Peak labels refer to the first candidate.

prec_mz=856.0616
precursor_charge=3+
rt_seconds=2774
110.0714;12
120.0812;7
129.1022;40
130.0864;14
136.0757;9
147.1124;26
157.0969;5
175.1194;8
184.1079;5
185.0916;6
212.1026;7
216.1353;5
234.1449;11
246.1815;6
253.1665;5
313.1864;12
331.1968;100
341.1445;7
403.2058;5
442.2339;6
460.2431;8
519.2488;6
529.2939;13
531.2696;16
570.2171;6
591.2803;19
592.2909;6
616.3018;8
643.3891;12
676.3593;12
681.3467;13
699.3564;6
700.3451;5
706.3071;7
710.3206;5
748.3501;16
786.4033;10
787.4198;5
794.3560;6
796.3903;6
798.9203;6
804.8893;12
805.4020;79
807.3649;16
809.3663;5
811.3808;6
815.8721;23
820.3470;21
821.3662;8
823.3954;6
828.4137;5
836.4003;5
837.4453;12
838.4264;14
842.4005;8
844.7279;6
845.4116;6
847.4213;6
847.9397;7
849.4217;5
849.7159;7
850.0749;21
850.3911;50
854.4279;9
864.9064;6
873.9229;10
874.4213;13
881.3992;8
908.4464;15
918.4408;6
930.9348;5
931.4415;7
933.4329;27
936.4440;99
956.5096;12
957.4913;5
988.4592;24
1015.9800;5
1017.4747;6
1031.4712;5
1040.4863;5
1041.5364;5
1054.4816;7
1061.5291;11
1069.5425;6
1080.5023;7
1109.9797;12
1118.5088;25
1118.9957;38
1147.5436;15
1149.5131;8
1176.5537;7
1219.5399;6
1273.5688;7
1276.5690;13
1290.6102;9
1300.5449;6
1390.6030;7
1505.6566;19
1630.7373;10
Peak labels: 120.08 -> immonium F, 129.10 -> y1-H2O, 130.09 -> y1-NH3, 147.11 -> y1, 157.10 -> y3-H2O^2+, 184.11 -> int(PN-CO), 185.09 -> int(PS), 212.10 -> int(PN), 216.14 -> y2-H2O, 234.14 -> y2, 253.17 -> b2-NH3, 313.19 -> y3-H2O, 331.20 -> y3, 341.14 -> int(PNE), 403.21 -> b6^2+, 442.23 -> y4-H2O, 460.24 -> y4, 529.29 -> b4, 531.27 -> y9^2+, 570.22 -> int(PNEND), 591.28 -> y5, 676.36 -> b5, 706.31 -> y6, 710.32 -> y12^2+, 805.40 -> b6, 807.36 -> y14-NH3^2+, 815.87 -> y14^2+, 820.35 -> y7, 850.39 -> prec-NH3^3+, 864.91 -> b14-H2O^2+, 873.92 -> b14^2+, 874.42 -> b14^2+ isotope, 881.40 -> y15^2+, 908.45 -> a7, 918.44 -> b7-H2O, 930.93 -> b15^2+, 931.44 -> b15^2+ isotope, 933.43 -> y8, 936.44 -> b7, 988.46 -> b16^2+, 1061.53 -> y9, 1109.98 -> b18-NH3^2+, 1118.51 -> b18^2+, 1147.54 -> b9, 1176.55 -> y10, 1273.57 -> y11-NH3, 1276.57 -> b10, 1290.61 -> y11, 1390.60 -> b11, 1505.66 -> b12, 1630.74 -> y14
Leading candidate: LRC[Carbamidomethyl]VFEMPNENDKLNDMEPSK, probability 99%
Mods: carbamidomethylation on C3
Intensity explained: 69%
Backbone bonds with an ion: 16 of 20
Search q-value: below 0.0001
Precursor neutral mass: 2565.163 Da

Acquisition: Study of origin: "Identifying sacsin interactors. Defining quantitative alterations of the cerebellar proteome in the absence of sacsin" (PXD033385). The study's record names Homo sapiens and Mus musculus. Recorded for this sample: strain: C57BL/6; material: cerebellum; genotype: Sacs knockout; extract: whole tissue lysate (8 M urea); method: Orbitrap Exploris 480. Proteins were proteolysed with trypsin. Precursor fragmentation: HCD.